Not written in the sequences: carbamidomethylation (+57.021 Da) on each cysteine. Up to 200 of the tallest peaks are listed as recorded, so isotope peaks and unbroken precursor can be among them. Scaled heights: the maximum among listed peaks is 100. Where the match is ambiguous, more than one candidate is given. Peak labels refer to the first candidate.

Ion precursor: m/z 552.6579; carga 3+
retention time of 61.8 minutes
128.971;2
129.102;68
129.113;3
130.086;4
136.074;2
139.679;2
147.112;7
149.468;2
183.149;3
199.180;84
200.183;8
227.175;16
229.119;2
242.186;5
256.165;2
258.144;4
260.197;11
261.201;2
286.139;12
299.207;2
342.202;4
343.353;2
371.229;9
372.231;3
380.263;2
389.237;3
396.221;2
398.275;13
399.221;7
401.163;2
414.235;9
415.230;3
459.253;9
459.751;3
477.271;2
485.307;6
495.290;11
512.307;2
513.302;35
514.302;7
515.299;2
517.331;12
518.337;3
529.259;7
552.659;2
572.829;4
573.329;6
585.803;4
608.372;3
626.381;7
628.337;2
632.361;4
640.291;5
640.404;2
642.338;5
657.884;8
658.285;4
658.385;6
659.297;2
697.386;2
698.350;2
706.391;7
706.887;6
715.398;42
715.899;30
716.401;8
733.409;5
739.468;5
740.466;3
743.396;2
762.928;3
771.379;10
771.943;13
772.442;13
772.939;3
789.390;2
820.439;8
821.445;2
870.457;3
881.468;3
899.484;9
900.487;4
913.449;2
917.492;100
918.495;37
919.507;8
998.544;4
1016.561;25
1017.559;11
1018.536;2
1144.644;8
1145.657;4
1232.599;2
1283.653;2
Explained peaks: 147.112 -> y(1) +K, 260.197 -> y(2) +L, 389.237 -> y(3) +E, 517.331 -> y(4) +K, 632.361 -> y(5) +D, 733.409 -> y(6) +T, 820.439 -> y(7) +S, 917.492 -> y(8) +P, 459.253 -> y(8)++, 1016.561 -> y(9) +V, 1144.644 -> y(10) +K, 572.829 -> y(10)++, 657.884 -> y(12)++ +GL, 715.398 -> y(13)++ +D, 477.271 -> y(13)+++, 771.943 -> y(14)++ +I, 227.175 -> b(2) +II, 342.202 -> b(3) +D, 399.221 -> b(4) +G, 512.307 -> b(5) +L, 640.404 -> b(6) +K, 739.468 -> b(7) +V, 129.102 -> y(1)-H2O, 130.086 -> y(1)-NH3, 242.186 -> y(2)-H2O, 371.229 -> y(3)-H2O, 899.484 -> y(8)-H2O, 998.544 -> y(9)-H2O, 706.391 -> y(13)-H2O++, 762.928 -> y(14)-H2O++, 199.180 -> a(2), 552.659 -> precursor+++, 229.119 -> internal ID, 258.144 -> internal KE, 286.139 -> internal IDG, 299.207 -> internal GLK, 398.275 -> internal GLKV, 401.163 -> internal PSTD, 414.235 -> internal DGLK, 529.259 -> internal PSTDK, 200.183 -> a(2) M+1, 261.201 -> y(2) M+1, 372.231 -> y(3)-H2O M+1, 459.751 -> y(8)++ M+1, 518.337 -> y(4) M+1, 573.329 -> y(10)++ M+1, 658.385 -> y(12)++ M+1, 706.887 -> y(13)-H2O++ M+1, 715.899 -> y(13)++ M+1, 716.401 -> y(13)++ M+2, 740.466 -> b(7) M+1, 772.442 -> y(14)++ M+1, 772.939 -> y(14)++ M+2, 821.445 -> y(7) M+1, 900.487 -> y(8)-H2O M+1, 918.495 -> y(8) M+1, 1017.559 -> y(9) M+1, 1145.657 -> y(10) M+1
Peptide call: IIDGLKVPSTDKELK, probability 99%
Formula: C74H130N18O24; Explained intensity: 81%; Measured neutral mass: 1654.952 Da; Residues whose order the peaks leave open: none

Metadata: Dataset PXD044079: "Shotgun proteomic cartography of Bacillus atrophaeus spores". The biological source of the sample is Bacillus atrophaeus ATCC 9372. Experimental condition: strain: ATCC 9372; material: spores; extract: SDS-PAGE single band, trypsin digest. For digestion, trypsin was used. Acquisition was done on Q Exactive HF.